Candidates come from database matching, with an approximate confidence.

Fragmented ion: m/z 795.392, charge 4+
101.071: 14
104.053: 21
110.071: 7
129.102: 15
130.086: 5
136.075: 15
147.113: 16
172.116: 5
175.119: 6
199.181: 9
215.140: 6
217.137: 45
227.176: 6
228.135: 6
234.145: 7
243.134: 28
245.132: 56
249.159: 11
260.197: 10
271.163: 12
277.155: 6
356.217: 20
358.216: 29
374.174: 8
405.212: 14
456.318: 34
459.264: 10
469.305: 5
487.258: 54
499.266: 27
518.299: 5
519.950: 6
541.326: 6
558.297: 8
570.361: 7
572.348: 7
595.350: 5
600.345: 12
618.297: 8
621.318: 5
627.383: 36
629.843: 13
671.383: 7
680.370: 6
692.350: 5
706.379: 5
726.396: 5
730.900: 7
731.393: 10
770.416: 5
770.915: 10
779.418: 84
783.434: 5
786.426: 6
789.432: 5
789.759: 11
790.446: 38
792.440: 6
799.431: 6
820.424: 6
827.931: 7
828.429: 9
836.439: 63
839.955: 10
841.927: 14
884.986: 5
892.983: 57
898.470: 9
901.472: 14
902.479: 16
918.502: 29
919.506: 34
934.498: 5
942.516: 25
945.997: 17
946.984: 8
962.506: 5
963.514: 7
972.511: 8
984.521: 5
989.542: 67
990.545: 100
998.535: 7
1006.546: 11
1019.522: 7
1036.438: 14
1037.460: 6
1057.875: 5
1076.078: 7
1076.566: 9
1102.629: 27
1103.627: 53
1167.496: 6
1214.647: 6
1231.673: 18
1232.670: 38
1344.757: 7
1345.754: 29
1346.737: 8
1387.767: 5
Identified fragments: 175.119 y1, 629.843 y10^2, 680.370 y11^2, 730.900 y12^2, 779.418 y13^2, 519.950 y13^3, 836.439 y14^2, 892.983 y15^2, 942.516 y16^2, 1006.546 y17^2, 277.155 b2, 405.212 b3, 518.299 b4, 692.350 b6, 1036.438 b9, 1167.496 b10, 770.416 y13-18^2, 770.915 y13-17^2, 827.931 y14-17^2, 249.159 a2, 101.071 Imm-Q, 104.053 Imm-M, 110.071 Imm-H, 136.075 Imm-Y, 828.429 y14-17^2 13C
First choice: YLQLCADDNMQVINPTTPAQYFHALRR (99%)
Modifications: none
Molecular formula: C140H216N40O41S2
Calculated monoisotopic mass: 3177.5488 Da
Intensity explained: 26%
Cleavages seen: 14 of 26
Precursor neutral mass: 3177.539 Da
Likely also present: MLLEIAQYGNPVLK, charge 2, m/z 794.94; its peaks: 147.113 y1, 245.132 b2, 260.197 y2, 358.216 b3, 456.318 y4, 487.258 b4, 570.361 y5, 600.345 b5, 627.383 y6, 671.383 b6, 790.446 y7, 918.502 y8, 962.506 b8, 989.542 y9, 1019.522 b9, 1102.629 y10, 1231.673 y11, 1344.757 y12

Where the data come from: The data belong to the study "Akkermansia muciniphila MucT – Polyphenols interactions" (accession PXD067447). The analysed material came from Akkermansia muciniphila ATCC BAA-835. The digesting enzyme was trypsin. The mass spectrometer used was Orbitrap Exploris 480, with HCD as the fragmentation method.